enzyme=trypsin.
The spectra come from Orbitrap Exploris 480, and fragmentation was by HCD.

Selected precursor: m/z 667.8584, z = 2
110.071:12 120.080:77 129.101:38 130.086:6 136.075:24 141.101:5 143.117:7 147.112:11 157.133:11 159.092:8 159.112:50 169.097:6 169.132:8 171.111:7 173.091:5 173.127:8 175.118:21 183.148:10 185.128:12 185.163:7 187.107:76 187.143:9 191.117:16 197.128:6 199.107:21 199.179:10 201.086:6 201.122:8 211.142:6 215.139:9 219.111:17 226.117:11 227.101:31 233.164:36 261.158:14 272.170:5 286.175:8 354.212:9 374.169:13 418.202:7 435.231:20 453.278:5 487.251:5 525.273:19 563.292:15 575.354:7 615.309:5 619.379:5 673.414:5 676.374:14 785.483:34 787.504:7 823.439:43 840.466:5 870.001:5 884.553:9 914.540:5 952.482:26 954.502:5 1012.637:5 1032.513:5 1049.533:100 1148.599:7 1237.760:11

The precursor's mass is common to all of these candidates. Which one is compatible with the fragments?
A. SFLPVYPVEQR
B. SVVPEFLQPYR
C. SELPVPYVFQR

The peptide is SVVPEFLQPYR (B).

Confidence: 0.99
Assignments: 175.118 = y1, 435.231 = y3, 563.292 = y4, 676.374 = y5, 823.439 = y6, 952.482 = y7, 1049.533 = y8, 525.273 = y8++, 1148.599 = y9, 187.107 = b2, 286.175 = b3, 418.202 = y3-NH3, 1032.513 = y8-NH3, 169.097 = b2-H2O, 159.112 = a2, 169.132 = int(VP-CO), 197.128 = int(VP), 199.107 = int(PE-CO), 226.117 = int(QP), 227.101 = int(PE), 233.164 = int(FL-CO), 261.158 = int(FL), 374.169 = int(PEF), 487.251 = int(PEFL), 615.309 = int(PEFLQ), 120.080 = imm F, 136.075 = imm Y